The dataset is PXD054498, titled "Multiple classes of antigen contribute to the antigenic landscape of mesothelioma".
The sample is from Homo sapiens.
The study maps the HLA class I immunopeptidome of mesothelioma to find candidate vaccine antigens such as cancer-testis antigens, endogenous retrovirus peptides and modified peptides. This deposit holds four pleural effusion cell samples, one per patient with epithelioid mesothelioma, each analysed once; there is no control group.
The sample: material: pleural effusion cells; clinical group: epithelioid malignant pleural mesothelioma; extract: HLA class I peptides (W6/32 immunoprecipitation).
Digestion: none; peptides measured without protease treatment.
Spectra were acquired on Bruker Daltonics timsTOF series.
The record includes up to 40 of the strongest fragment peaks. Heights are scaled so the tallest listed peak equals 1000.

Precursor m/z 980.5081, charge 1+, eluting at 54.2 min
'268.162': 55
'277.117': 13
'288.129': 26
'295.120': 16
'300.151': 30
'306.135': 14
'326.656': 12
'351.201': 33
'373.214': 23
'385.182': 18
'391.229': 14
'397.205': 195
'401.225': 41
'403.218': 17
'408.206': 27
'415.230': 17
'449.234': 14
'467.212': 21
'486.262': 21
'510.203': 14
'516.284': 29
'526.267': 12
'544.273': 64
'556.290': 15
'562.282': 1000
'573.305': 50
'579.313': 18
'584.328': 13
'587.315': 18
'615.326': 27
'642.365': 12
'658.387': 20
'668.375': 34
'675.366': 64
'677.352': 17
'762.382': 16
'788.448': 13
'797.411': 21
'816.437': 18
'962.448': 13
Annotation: 268.162 is int. IPG, 277.117 is y2-H2O, 295.120 is y2, 300.151 is int. GLE, 306.135 is b3, 397.205 is int. PGLE, 401.225 is b4-H2O, 408.206 is y3, 516.284 is b5, 544.273 is y5-H2O, 562.282 is y5, 573.305 is b6, 668.375 is b7-H2O, 675.366 is y6, 762.382 is y7, 797.411 is b8-H2O, 962.448 is prec-H2O
Possible peptides:
1. FASIPGLEF, very high
Elemental formula: C48H69N9O13; Monoisotopic mass: 979.5015 Da; Error: -0.7 ppm; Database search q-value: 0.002; Neutral mass: 979.501 Da; Residues whose order the peaks leave open: F1-A2, E8-F9